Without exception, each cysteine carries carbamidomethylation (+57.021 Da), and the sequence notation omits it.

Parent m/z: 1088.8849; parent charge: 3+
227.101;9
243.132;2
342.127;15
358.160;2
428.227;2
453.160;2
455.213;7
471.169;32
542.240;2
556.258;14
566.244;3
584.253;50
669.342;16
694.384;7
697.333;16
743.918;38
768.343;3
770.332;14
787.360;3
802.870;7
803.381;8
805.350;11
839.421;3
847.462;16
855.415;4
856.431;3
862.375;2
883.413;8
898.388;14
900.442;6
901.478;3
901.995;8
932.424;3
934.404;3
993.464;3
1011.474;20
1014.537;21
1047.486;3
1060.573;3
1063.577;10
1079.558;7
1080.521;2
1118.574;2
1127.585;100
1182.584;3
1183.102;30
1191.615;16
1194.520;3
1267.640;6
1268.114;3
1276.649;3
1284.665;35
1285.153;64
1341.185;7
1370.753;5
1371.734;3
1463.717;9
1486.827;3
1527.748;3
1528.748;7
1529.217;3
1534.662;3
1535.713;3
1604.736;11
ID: IPEDEIWQPEPESLDVPARPITSTFLER (90%)
Calculated monoisotopic mass: 3263.6350 Da | Matched intensity: 68% | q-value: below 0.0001 | Source protein: Amine oxidase [flavin-containing] B (Maob, Q8BW75) | Position in protein: 457-484 | Protein's organism: Mus musculus | Measured neutral mass: 3263.633 Da | Order taken from the database: I1-P2, E3-D4, P9-E10, P11-E12, S13-D15, P17-R19, P20-R28
Ions assigned: 1127.585 = y(20)++, 584.253 = b(5)+, 743.918 = y(13)++, 1284.665 = y(22)++, 471.169 = internal-PEDE, 1183.102 = y(21)-NH3++, 1014.537 = y(18)++, 1011.474 = b(8)+, 697.333 = b(6)+, 1191.615 = y(21)++, 669.342 = a(6)+, 342.127 = internal-PED, 770.332 = internal-PEDEIW, 556.258 = a(5)+, 1063.577 = y(9)+, 227.101 = internal-PE, 883.413 = b(7)+, 455.213 = b(4)+, 694.384 = y(12)++, 1341.185 = y(23)++, 855.415 = a(7)+, 1486.827 = y(13)+, 566.244 = b(5)-H2O+, 1527.748 = y(26)++, 901.478 = y(16)++, 993.464 = b(8)-H2O+, 428.227 = internal-IWQ, 542.240 = internal-PESLD, 243.132 = internal-EI, 358.160 = internal-DEI, 1118.574 = y(20)-H2O++

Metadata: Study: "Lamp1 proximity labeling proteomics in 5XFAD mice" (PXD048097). Sample origin: Mus musculus. Recorded for this sample: treatment: proximity labeling with Lamp1 bait. The protease here was trypsin. Acquired on Q Exactive with HCD.